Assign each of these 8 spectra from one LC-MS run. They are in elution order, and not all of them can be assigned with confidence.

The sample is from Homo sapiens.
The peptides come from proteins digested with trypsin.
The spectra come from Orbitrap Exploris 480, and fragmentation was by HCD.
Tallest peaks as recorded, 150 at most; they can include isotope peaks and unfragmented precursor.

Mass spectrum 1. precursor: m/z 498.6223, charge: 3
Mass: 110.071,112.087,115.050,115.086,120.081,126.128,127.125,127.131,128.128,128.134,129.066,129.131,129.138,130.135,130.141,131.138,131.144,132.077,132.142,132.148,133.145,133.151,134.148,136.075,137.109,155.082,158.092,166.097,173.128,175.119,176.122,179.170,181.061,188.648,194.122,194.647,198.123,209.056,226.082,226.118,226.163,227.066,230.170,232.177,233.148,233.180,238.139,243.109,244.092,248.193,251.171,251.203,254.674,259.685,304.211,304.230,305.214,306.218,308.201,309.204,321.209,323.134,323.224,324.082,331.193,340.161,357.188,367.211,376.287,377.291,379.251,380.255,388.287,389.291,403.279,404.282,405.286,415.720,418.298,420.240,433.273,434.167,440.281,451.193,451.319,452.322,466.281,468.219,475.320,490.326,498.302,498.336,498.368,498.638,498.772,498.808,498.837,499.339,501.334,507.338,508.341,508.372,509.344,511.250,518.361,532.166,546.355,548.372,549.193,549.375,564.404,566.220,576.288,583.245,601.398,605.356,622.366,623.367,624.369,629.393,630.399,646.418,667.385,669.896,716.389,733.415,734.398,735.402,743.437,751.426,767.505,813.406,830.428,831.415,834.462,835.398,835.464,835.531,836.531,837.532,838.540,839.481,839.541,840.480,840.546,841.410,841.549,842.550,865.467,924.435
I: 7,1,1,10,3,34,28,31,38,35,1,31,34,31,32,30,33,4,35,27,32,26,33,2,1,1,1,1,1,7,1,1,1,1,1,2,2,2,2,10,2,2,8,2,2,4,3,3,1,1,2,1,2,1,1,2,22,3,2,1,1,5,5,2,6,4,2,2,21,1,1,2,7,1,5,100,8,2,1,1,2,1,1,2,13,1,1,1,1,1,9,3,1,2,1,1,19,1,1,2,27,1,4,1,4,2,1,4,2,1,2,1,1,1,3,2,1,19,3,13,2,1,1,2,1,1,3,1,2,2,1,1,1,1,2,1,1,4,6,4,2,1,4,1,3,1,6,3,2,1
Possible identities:
- (tmtpro)-VPQNQN(deam)GK(tmtpro) (99%)
From protein: Nucleolin (NCL, P19338)
Taxon: Homo sapiens
Marked peaks:
| m/z | ion |
|---|---|
| 451.319 | y1 |
| 226.163 | y1(2+) |
| 508.341 | y2 |
| 254.674 | y2(2+) |
| 623.367 | y3 |
| 751.426 | y4 |
| 865.467 | y5 |
| 404.282 | b1 |
| 501.334 | b2 |
| 629.393 | b3 |
| 743.437 | b4 |
| 490.326 | y2-H2O |
| 605.356 | y3-H2O |
| 733.415 | y4-H2O |
| 734.398 | y4-NH3 |
| 376.287 | a1 |
| 601.398 | a3 |
| 198.123 | int PQ-CO |
| 226.118 | int PQ |
| 243.109 | int QN |
| 244.092 | int QN(deam) |
| 340.161 | int PQN |
| 468.219 | int PQNQ |
| 583.245 | int PQNQN(deam) |
| 305.214 | intact tag |
| 126.128 | tag reporter |
| 127.125 | tag reporter |
| 127.131 | tag reporter |
| 128.128 | tag reporter |
| 128.134 | tag reporter |
| 129.131 | tag reporter |
| 129.138 | tag reporter |
| 130.135 | tag reporter |
| 130.141 | tag reporter |
| 131.138 | tag reporter |
| 131.144 | tag reporter |
| 132.142 | tag reporter |
| 132.148 | tag reporter |
| 133.145 | tag reporter |
| 133.151 | tag reporter |
| 134.148 | tag reporter |
| 306.218 | intact tag M+1 |
| 377.291 | a1 M+1 |
| 405.286 | b1 M+1 |
| 452.322 | y1 M+1 |
| 509.344 | y2 M+1 |
| 624.369 | y3 M+1 |
| 630.399 | b3 M+1 |
| 735.402 | y4-NH3 M+1 |

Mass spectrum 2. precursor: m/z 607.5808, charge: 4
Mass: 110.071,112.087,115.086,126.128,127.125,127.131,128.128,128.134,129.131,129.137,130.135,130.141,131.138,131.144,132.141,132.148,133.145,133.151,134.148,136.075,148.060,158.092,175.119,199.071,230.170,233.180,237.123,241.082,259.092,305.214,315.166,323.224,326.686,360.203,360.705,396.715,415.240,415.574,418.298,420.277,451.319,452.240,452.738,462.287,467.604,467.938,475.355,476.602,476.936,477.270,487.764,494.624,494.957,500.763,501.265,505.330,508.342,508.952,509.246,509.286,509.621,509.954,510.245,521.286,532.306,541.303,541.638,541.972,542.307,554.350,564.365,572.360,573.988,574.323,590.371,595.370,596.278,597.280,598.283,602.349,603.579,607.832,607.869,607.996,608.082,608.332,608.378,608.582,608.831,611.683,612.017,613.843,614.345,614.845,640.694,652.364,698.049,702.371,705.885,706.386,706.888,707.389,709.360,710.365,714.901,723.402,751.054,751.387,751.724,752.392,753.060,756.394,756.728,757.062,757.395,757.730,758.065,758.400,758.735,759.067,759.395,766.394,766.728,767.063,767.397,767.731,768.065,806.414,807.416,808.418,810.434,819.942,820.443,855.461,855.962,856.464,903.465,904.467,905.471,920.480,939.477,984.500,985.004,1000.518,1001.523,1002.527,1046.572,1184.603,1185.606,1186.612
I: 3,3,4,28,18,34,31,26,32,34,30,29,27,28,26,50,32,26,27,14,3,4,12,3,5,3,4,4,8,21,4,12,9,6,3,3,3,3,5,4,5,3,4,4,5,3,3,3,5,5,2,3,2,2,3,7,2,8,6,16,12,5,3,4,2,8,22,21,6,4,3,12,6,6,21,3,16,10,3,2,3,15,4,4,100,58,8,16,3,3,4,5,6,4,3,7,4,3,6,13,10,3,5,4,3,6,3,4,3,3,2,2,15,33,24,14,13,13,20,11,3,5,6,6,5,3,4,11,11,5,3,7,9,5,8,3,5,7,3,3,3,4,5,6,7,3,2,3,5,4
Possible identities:
- (tmtpro)-REEAPSLRP(ox)APPPISGGGYR (70%)
Marked peaks:
| m/z | ion |
|---|---|
| 175.119 | y1 |
| 509.246 | y5 |
| 596.278 | y6 |
| 709.360 | y7 |
| 806.414 | y8 |
| 903.465 | y9 |
| 452.240 | y9(2+) |
| 1000.518 | y10 |
| 500.763 | y10(2+) |
| 1184.603 | y12 |
| 360.203 | b3(2+) |
| 487.764 | b6(2+) |
| 415.240 | b8(3+) |
| 476.602 | b10(3+) |
| 508.952 | b11(3+) |
| 541.303 | b12(3+) |
| 158.092 | y1-NH3 |
| 810.434 | y16-H2O(2+) |
| 702.371 | b3-NH3 |
| 613.843 | b8-NH3(2+) |
| 705.885 | b10-NH3(2+) |
| 315.166 | int ISGG |
| 112.087 | immonium R-NH3 |
| 136.075 | immonium Y |
| 305.214 | intact tag |
| 126.128 | tag reporter |
| 127.125 | tag reporter |
| 127.131 | tag reporter |
| 128.128 | tag reporter |
| 128.134 | tag reporter |
| 129.131 | tag reporter |
| 129.137 | tag reporter |
| 130.135 | tag reporter |
| 130.141 | tag reporter |
| 131.138 | tag reporter |
| 131.144 | tag reporter |
| 132.141 | tag reporter |
| 132.148 | tag reporter |
| 133.145 | tag reporter |
| 133.151 | tag reporter |
| 134.148 | tag reporter |
| 360.705 | b3(2+) M+1 |
| 415.574 | b8(3+) M+1 |
| 597.280 | y6 M+1 |
| 598.283 | y6 M+2 |
| 614.345 | b8-NH3(2+) M+1 |
| 614.845 | b8-NH3(2+) M+2 |
| 710.365 | y7 M+1 |
| 807.416 | y8 M+1 |
| 808.418 | y8 M+2 |
| 1001.523 | y10 M+1 |
| 1002.527 | y10 M+2 |

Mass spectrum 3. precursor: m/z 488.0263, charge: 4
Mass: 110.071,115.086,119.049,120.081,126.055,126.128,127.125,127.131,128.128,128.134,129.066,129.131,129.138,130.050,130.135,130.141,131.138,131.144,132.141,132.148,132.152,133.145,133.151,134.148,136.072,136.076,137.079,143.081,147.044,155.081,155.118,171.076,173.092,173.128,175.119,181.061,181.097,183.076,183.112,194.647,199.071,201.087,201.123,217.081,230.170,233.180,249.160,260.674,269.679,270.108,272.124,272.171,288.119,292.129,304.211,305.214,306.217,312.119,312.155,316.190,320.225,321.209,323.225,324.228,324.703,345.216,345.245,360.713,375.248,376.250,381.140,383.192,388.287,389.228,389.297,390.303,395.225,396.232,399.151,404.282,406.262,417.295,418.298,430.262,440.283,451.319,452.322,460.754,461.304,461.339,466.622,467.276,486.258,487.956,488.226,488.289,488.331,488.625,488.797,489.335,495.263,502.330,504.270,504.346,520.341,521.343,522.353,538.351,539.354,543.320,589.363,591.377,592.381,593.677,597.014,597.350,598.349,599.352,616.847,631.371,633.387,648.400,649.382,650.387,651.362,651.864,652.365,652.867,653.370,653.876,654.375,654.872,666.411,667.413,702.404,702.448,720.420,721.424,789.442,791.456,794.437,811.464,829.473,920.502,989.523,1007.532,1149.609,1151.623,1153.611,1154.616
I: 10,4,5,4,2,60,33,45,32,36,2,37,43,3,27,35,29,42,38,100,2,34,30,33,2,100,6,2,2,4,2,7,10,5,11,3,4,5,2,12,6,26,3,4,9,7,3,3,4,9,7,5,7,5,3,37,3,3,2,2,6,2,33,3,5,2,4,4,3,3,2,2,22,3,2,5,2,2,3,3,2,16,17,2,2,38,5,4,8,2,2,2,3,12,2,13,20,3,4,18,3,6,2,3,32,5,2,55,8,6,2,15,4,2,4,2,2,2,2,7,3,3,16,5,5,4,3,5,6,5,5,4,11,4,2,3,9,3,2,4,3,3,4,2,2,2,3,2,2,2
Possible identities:
- SK(tmtpro)AEAESLYQSK(tmtpro) (99%)
From protein: Keratin, type II cytoskeletal 1 (KRT1, P04264)
Taxon: Homo sapiens
Marked peaks:
| m/z | ion |
|---|---|
| 451.319 | y1 |
| 538.351 | y2 |
| 269.679 | y2(2+) |
| 666.411 | y3 |
| 829.473 | y4 |
| 520.341 | b2 |
| 260.674 | b2(2+) |
| 591.377 | b3 |
| 720.420 | b4 |
| 360.713 | b4(2+) |
| 791.456 | b5 |
| 396.232 | b5(2+) |
| 920.502 | b6 |
| 460.754 | b6(2+) |
| 1007.532 | b7 |
| 504.270 | b7(2+) |
| 648.400 | y3-H2O |
| 649.382 | y3-NH3 |
| 324.703 | y3-H2O(2+) |
| 811.464 | y4-H2O |
| 502.330 | b2-H2O |
| 702.404 | b4-H2O |
| 989.523 | b7-H2O |
| 495.263 | b7-H2O(2+) |
| 173.092 | int AE-CO |
| 173.128 | int SL-CO |
| 183.076 | int AE-H2O |
| 183.112 | int SL-H2O |
| 199.071 | int ES-H2O |
| 201.087 | int AE |
| 201.123 | int SL |
| 217.081 | int ES |
| 270.108 | int AES-H2O |
| 272.124 | int AEA |
| 288.119 | int AES |
| 292.129 | int YQ |
| 504.346 | int K(tmtpro)A |
| 633.387 | int K(tmtpro)AE |
| 136.076 | immonium Y |
| 305.214 | intact tag |
| 126.128 | tag reporter |
| 127.125 | tag reporter |
| 127.131 | tag reporter |
| 128.128 | tag reporter |
| 128.134 | tag reporter |
| 129.131 | tag reporter |
| 129.138 | tag reporter |
| 130.135 | tag reporter |
| 130.141 | tag reporter |
| 131.138 | tag reporter |
| 131.144 | tag reporter |
| 132.141 | tag reporter |
| 132.148 | tag reporter |
| 132.152 | tag reporter |
| 133.145 | tag reporter |
| 133.151 | tag reporter |
| 134.148 | tag reporter |
| 137.079 | immonium Y M+1 |
| 306.217 | intact tag M+1 |
| 452.322 | y1 M+1 |
| 521.343 | b2 M+1 |
| 539.354 | y2 M+1 |
| 592.381 | b3 M+1 |
| 650.387 | y3-NH3 M+1 |
| 667.413 | y3 M+1 |
| 721.424 | b4 M+1 |

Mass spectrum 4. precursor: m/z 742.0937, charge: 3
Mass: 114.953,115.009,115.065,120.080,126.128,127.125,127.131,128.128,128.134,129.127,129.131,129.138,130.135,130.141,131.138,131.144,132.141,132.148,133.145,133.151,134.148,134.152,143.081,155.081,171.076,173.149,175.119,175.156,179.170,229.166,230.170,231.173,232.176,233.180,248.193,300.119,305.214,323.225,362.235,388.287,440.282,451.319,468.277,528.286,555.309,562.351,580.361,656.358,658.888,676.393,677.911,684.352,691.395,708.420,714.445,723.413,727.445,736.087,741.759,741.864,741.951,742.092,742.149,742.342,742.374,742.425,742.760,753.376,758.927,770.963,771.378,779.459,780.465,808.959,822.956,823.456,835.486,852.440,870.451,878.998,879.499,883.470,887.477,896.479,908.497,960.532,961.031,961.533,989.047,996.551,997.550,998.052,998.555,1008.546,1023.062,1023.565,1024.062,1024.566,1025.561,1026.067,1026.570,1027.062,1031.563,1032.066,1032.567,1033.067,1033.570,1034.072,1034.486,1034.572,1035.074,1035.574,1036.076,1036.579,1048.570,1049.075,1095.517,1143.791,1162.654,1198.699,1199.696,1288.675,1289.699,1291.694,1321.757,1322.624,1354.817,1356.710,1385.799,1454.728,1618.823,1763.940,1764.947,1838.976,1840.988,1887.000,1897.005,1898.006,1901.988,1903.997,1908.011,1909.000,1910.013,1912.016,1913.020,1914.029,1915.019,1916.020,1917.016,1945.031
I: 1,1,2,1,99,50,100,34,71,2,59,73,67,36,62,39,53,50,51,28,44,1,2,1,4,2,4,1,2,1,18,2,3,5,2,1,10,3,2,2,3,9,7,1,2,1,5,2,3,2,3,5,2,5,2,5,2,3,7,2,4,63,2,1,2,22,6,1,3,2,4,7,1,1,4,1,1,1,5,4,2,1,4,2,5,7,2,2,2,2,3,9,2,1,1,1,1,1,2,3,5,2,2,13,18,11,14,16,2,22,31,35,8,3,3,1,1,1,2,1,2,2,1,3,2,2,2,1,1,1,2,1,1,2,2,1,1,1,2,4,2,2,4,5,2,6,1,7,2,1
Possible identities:
- (tmtpro)-YSESVK(tmtpro)E(me)AQEK(tmtpro) (90%)
From protein: Tropomyosin beta chain (TPM2, P07951)
Taxon: Homo sapiens
Marked peaks:
| m/z | ion |
|---|---|
| 451.319 | y1 |
| 580.361 | y2 |
| 708.420 | y3 |
| 779.459 | y4 |
| 1354.817 | y6 |
| 677.911 | y6(2+) |
| 727.445 | y7(2+) |
| 770.963 | y8(2+) |
| 835.486 | y9(2+) |
| 878.998 | y10(2+) |
| 468.277 | b1 |
| 555.309 | b2 |
| 684.352 | b3 |
| 771.378 | b4 |
| 870.451 | b5 |
| 723.413 | b7(2+) |
| 758.927 | b8(2+) |
| 822.956 | b9(2+) |
| 887.477 | b10(2+) |
| 562.351 | y2-H2O |
| 691.395 | y3-NH3 |
| 753.376 | b4-H2O |
| 852.440 | b5-H2O |
| 440.282 | a1 |
| 656.358 | a3 |
| 736.087 | p-H2O(3+) |
| 742.092 | p(3+) |
| 305.214 | intact tag |
| 126.128 | tag reporter |
| 127.125 | tag reporter |
| 127.131 | tag reporter |
| 128.128 | tag reporter |
| 128.134 | tag reporter |
| 129.127 | tag reporter |
| 129.131 | tag reporter |
| 129.138 | tag reporter |
| 130.135 | tag reporter |
| 130.141 | tag reporter |
| 131.138 | tag reporter |
| 131.144 | tag reporter |
| 132.141 | tag reporter |
| 132.148 | tag reporter |
| 133.145 | tag reporter |
| 133.151 | tag reporter |
| 134.148 | tag reporter |
| 134.152 | tag reporter |
| 780.465 | y4 M+1 |
| 823.456 | b9(2+) M+1 |
| 879.499 | y10(2+) M+1 |

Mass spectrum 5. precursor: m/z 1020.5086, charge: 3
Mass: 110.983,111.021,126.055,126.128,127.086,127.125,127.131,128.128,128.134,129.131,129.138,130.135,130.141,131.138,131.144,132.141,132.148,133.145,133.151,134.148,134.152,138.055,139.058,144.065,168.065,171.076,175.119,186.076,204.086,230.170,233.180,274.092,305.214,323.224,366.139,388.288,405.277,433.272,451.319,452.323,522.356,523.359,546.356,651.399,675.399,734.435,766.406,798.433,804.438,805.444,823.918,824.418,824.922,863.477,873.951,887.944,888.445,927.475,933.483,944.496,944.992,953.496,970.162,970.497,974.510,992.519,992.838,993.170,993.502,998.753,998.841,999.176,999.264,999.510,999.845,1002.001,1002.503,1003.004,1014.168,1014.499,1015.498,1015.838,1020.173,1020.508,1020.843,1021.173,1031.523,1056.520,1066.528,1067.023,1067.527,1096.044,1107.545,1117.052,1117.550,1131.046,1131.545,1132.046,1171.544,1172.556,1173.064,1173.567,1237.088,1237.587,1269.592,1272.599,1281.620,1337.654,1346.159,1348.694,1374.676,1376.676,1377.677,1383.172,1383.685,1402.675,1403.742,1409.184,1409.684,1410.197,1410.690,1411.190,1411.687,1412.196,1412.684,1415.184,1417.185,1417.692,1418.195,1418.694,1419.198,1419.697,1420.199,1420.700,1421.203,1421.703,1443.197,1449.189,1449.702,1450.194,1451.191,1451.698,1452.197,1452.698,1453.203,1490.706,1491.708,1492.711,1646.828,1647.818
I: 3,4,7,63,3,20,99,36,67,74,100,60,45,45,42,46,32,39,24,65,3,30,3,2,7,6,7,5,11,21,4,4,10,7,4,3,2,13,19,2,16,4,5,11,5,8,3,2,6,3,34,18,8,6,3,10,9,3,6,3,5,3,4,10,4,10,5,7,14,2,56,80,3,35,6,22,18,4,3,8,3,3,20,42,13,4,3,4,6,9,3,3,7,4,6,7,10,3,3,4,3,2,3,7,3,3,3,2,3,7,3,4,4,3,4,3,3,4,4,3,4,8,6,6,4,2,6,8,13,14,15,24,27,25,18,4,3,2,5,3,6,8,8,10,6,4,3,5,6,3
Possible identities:
- (tmtpro)-QLEEERNSLQDQLDEEM(ox)EAK(tmtpro) with an M+1 precursor (99%)
From protein: Myosin-11 (MYH11, P35749)
Taxon: Homo sapiens
Marked peaks:
| m/z | ion |
|---|---|
| 451.319 | y1 |
| 522.356 | y2 |
| 651.399 | y3 |
| 798.433 | y4 |
| 927.475 | y5 |
| 1056.520 | y6 |
| 1171.544 | y7 |
| 433.272 | b1 |
| 546.356 | b2 |
| 675.399 | b3 |
| 804.438 | b4 |
| 933.483 | b5 |
| 1403.742 | b9 |
| 766.406 | b10(2+) |
| 1646.828 | b11 |
| 823.918 | b11(2+) |
| 887.944 | b12(2+) |
| 944.496 | b13(2+) |
| 1002.001 | b14(2+) |
| 1066.528 | b15(2+) |
| 1131.046 | b16(2+) |
| 734.435 | y4-CH4SO |
| 863.477 | y5-CH4SO |
| 992.519 | y6-CH4SO |
| 1107.545 | y7-CH4SO |
| 1348.694 | y9-CH4SO |
| 405.277 | a1 |
| 998.841 | p-CH4SO(3+) |
| 1014.168 | p-H2O(3+) |
| 1014.499 | p-NH3(3+) |
| 1020.173 | p(3+) |
| 305.214 | intact tag |
| 126.128 | tag reporter |
| 127.125 | tag reporter |
| 127.131 | tag reporter |
| 128.128 | tag reporter |
| 128.134 | tag reporter |
| 129.131 | tag reporter |
| 129.138 | tag reporter |
| 130.135 | tag reporter |
| 130.141 | tag reporter |
| 131.138 | tag reporter |
| 131.144 | tag reporter |
| 132.141 | tag reporter |
| 132.148 | tag reporter |
| 133.145 | tag reporter |
| 133.151 | tag reporter |
| 134.148 | tag reporter |
| 134.152 | tag reporter |
| 452.323 | y1 M+1 |
| 523.359 | y2 M+1 |
| 805.444 | b4 M+1 |
| 824.418 | b11(2+) M+1 |
| 824.922 | b11(2+) M+2 |
| 888.445 | b12(2+) M+1 |
| 944.992 | b13(2+) M+1 |
| 999.176 | p-CH4SO(3+) M+1 |
| 999.510 | p-CH4SO(3+) M+2 |
| 999.845 | p-CH4SO(3+) M+3 |
| 1002.503 | b14(2+) M+1 |
| 1003.004 | b14(2+) M+2 |
| 1020.508 | p(3+) M+1 |
| 1020.843 | p(3+) M+2 |
| 1021.173 | p(3+) M+3 |
| 1067.023 | b15(2+) M+1 |
| 1067.527 | b15(2+) M+2 |
| 1131.545 | b16(2+) M+1 |
| 1132.046 | b16(2+) M+2 |
| 1172.556 | y7 M+1 |
| 1173.567 | y7 M+2 |
| 1647.818 | b11 M+1 |

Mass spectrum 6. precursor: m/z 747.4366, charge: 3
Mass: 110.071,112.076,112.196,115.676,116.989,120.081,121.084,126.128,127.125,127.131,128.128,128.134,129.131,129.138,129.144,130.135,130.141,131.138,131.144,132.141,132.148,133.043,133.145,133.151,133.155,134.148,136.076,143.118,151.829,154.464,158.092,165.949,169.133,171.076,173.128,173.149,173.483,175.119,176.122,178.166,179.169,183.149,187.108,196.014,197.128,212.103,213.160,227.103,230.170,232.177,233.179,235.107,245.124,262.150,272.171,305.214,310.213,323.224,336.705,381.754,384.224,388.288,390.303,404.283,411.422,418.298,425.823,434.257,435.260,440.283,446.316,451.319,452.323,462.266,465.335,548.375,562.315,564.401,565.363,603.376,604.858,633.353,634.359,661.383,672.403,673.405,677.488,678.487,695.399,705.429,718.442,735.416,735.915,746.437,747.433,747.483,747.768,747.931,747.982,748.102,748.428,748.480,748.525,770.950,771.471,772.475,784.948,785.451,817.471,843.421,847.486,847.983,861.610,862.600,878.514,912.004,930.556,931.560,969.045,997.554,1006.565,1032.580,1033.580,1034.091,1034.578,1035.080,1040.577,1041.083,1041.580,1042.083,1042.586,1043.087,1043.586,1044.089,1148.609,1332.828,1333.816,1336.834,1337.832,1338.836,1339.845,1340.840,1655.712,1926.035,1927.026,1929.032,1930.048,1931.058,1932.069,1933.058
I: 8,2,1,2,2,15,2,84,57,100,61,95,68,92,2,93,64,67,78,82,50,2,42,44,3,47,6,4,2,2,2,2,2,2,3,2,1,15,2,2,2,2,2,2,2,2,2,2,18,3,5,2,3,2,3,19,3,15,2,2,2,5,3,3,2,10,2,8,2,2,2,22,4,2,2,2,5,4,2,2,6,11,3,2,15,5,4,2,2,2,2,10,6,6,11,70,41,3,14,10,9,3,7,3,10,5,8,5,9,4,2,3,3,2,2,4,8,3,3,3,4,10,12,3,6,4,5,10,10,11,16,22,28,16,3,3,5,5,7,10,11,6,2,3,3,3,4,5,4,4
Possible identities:
- (tmtpro)-LQ(deam)GGK(tmtpro)DFNVPLSISR (50%)
- (tmtpro)-LQGGK(tmtpro)DFN(deam)VPLSISR (15%)
Marked peaks (first sequence):
| m/z | ion |
|---|---|
| 175.119 | y1 |
| 262.150 | y2 |
| 462.266 | y4 |
| 672.403 | y6 |
| 336.705 | y6(2+) |
| 771.471 | y7 |
| 1032.580 | y9 |
| 847.486 | y13(2+) |
| 912.004 | y14(2+) |
| 418.298 | b1 |
| 661.383 | b4 |
| 604.858 | b6(2+) |
| 735.416 | b8(2+) |
| 784.948 | b9(2+) |
| 158.092 | y1-NH3 |
| 245.124 | y2-NH3 |
| 434.257 | y8-H2O(2+) |
| 390.303 | a1 |
| 747.433 | p(3+) |
| 310.213 | int VPL |
| 695.399 | int K(tmtpro)DF |
| 120.081 | immonium F |
| 305.214 | intact tag |
| 126.128 | tag reporter |
| 127.125 | tag reporter |
| 127.131 | tag reporter |
| 128.128 | tag reporter |
| 128.134 | tag reporter |
| 129.131 | tag reporter |
| 129.138 | tag reporter |
| 129.144 | tag reporter |
| 130.135 | tag reporter |
| 130.141 | tag reporter |
| 131.138 | tag reporter |
| 131.144 | tag reporter |
| 132.141 | tag reporter |
| 132.148 | tag reporter |
| 133.145 | tag reporter |
| 133.151 | tag reporter |
| 133.155 | tag reporter |
| 134.148 | tag reporter |
| 121.084 | immonium F M+1 |
| 176.122 | y1 M+1 |
| 673.405 | y6 M+1 |
| 735.915 | b8(2+) M+1 |
| 772.475 | y7 M+1 |
| 785.451 | b9(2+) M+1 |
| 847.983 | y13(2+) M+1 |
| 1033.580 | y9 M+1 |
| 1034.578 | y9 M+2 |

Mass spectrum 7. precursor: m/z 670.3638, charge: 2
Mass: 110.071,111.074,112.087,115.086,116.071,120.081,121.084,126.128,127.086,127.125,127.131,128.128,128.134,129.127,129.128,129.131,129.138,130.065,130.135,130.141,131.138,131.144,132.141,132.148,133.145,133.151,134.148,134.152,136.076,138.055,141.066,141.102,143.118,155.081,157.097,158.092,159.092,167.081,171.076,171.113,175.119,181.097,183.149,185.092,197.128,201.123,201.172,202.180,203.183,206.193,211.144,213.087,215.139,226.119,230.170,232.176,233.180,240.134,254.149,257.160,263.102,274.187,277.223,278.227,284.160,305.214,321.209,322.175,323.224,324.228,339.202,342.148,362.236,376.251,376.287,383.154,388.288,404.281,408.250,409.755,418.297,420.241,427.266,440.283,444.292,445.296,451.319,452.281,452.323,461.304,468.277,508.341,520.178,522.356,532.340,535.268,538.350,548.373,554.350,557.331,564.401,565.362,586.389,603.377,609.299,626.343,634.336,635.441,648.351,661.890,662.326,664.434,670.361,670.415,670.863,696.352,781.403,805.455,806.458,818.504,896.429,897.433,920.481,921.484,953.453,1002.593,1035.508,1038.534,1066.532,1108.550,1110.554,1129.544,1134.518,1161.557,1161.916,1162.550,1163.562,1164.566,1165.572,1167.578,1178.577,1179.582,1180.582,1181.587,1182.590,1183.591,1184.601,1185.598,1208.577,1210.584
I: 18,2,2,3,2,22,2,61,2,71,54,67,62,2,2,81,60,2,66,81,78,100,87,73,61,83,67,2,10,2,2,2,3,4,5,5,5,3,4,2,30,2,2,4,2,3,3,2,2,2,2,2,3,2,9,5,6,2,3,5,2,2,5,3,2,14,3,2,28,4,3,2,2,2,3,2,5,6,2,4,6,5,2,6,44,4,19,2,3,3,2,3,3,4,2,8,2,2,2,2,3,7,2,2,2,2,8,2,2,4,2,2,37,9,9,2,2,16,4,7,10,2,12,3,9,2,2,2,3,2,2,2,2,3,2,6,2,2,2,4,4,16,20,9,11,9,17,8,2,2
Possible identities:
- (tmtpro)-DN(deam)VFDGLVR (99%)
From protein: Apolipoprotein B-100 (APOB, P04114)
Taxon: Homo sapiens
Marked peaks:
| m/z | ion |
|---|---|
| 175.119 | y1 |
| 274.187 | y2 |
| 444.292 | y4 |
| 805.455 | y7 |
| 920.481 | y8 |
| 420.241 | b1 |
| 535.268 | b2 |
| 634.336 | b3 |
| 781.403 | b4 |
| 896.429 | b5 |
| 953.453 | b6 |
| 1066.532 | b7 |
| 158.092 | y1-NH3 |
| 257.160 | y2-NH3 |
| 427.266 | y4-NH3 |
| 1038.534 | a7 |
| 670.361 | p(2+) |
| 112.087 | immonium R-NH3 |
| 120.081 | immonium F |
| 305.214 | intact tag |
| 126.128 | tag reporter |
| 127.125 | tag reporter |
| 127.131 | tag reporter |
| 128.128 | tag reporter |
| 128.134 | tag reporter |
| 129.127 | tag reporter |
| 129.128 | tag reporter |
| 129.131 | tag reporter |
| 129.138 | tag reporter |
| 130.135 | tag reporter |
| 130.141 | tag reporter |
| 131.138 | tag reporter |
| 131.144 | tag reporter |
| 132.141 | tag reporter |
| 132.148 | tag reporter |
| 133.145 | tag reporter |
| 133.151 | tag reporter |
| 134.148 | tag reporter |
| 134.152 | tag reporter |
| 121.084 | immonium F M+1 |
| 445.296 | y4 M+1 |
| 670.863 | p(2+) M+1 |
| 806.458 | y7 M+1 |
| 897.433 | b5 M+1 |
| 921.484 | y8 M+1 |

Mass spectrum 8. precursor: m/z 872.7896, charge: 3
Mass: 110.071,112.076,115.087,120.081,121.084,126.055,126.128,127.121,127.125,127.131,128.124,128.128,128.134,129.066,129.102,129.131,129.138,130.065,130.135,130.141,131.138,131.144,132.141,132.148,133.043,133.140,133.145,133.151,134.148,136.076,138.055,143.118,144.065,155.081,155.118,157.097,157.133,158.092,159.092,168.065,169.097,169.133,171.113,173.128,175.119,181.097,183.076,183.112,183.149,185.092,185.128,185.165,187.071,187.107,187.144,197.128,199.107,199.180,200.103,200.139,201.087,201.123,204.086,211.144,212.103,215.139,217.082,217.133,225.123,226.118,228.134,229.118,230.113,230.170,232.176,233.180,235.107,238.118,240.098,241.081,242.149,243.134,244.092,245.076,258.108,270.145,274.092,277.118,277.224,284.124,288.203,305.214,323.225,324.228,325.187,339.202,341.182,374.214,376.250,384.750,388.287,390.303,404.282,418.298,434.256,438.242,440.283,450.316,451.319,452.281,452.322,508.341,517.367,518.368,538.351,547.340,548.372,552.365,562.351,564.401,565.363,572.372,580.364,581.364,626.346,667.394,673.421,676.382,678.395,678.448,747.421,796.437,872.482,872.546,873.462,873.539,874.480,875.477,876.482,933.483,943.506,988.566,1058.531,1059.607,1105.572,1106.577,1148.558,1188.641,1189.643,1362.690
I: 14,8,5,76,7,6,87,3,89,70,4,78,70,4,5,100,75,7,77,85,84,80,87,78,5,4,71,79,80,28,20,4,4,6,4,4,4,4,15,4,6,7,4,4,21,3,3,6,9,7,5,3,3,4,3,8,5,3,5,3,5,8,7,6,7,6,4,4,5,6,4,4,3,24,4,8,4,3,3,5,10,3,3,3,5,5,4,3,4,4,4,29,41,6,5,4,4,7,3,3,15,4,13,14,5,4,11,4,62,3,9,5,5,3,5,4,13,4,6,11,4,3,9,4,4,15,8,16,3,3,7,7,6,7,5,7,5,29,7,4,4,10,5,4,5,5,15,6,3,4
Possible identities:
- (tmtpro)-ELQ(deam)AQIAELQEDFESEK(tmtpro) (99%)
From protein: Myosin-10 (MYH10, P35580)
Taxon: Homo sapiens
Marked peaks:
| m/z | ion |
|---|---|
| 451.319 | y1 |
| 580.364 | y2 |
| 667.394 | y3 |
| 796.437 | y4 |
| 943.506 | y5 |
| 1058.531 | y6 |
| 434.256 | b1 |
| 547.340 | b2 |
| 676.382 | b3 |
| 747.421 | b4 |
| 875.477 | b5 |
| 988.566 | b6 |
| 1059.607 | b7 |
| 1188.641 | b8 |
| 562.351 | y2-H2O |
| 120.081 | immonium F |
| 305.214 | intact tag |
| 126.128 | tag reporter |
| 127.121 | tag reporter |
| 127.125 | tag reporter |
| 127.131 | tag reporter |
| 128.124 | tag reporter |
| 128.128 | tag reporter |
| 128.134 | tag reporter |
| 129.131 | tag reporter |
| 129.138 | tag reporter |
| 130.135 | tag reporter |
| 130.141 | tag reporter |
| 131.138 | tag reporter |
| 131.144 | tag reporter |
| 132.141 | tag reporter |
| 132.148 | tag reporter |
| 133.140 | tag reporter |
| 133.145 | tag reporter |
| 133.151 | tag reporter |
| 134.148 | tag reporter |
| 121.084 | immonium F M+1 |
| 452.322 | y1 M+1 |
| 581.364 | y2 M+1 |
| 876.482 | b5 M+1 |
| 1189.643 | b8 M+1 |